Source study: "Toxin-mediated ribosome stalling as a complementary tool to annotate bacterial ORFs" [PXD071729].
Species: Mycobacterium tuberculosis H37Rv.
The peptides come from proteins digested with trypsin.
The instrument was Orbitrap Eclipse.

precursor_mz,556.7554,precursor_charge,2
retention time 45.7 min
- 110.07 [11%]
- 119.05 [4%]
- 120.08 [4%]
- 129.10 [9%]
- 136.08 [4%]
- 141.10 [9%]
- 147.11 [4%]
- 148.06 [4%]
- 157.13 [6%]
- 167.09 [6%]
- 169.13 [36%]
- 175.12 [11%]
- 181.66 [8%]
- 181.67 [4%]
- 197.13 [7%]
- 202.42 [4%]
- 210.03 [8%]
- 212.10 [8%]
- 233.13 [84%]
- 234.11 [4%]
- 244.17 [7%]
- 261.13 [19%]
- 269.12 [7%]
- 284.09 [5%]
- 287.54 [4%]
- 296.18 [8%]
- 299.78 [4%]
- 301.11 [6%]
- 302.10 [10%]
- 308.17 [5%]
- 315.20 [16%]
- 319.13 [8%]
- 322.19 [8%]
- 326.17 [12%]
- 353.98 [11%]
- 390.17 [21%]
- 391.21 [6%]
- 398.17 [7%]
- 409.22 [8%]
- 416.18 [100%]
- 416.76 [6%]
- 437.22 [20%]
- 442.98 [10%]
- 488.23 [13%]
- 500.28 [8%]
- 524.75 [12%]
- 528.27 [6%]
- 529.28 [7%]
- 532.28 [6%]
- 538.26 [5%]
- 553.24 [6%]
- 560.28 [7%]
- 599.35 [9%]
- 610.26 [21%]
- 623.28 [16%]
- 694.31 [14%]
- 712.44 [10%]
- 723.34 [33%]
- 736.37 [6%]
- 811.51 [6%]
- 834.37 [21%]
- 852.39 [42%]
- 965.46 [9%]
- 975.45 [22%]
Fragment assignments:
y1 +E 148.06
y4 +GGG 319.13
y5 +P 416.18
y6 +H 553.24
y7 +G 610.26
y8 +I 723.34
y9 +E 852.39
b2 +M[+15.9949]I 261.13
b3 +E 390.17
b5 +IG 560.28
b10 965.46
y4-18 301.11
y5-18 398.17
y9-18 834.37
b2-64 197.13
b3-64 326.17
a2 233.13
a5 532.28
precursor-64^2 524.75
internal-PGG 212.10
internal-PGGG 269.12
internal-IGH 308.17
internal-EIGH 437.22
H immonium 110.07
Top candidate: M[+15.9949]IEIGHPGGGE - 99%
Molecular formula: C46H73N13O17S
Theoretical neutral mass: 1111.4968 Da
Bonds covered: 7 of 10
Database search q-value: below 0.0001
Organism: Mycobacterium tuberculosis
Residues whose order the peaks leave open: M1-I2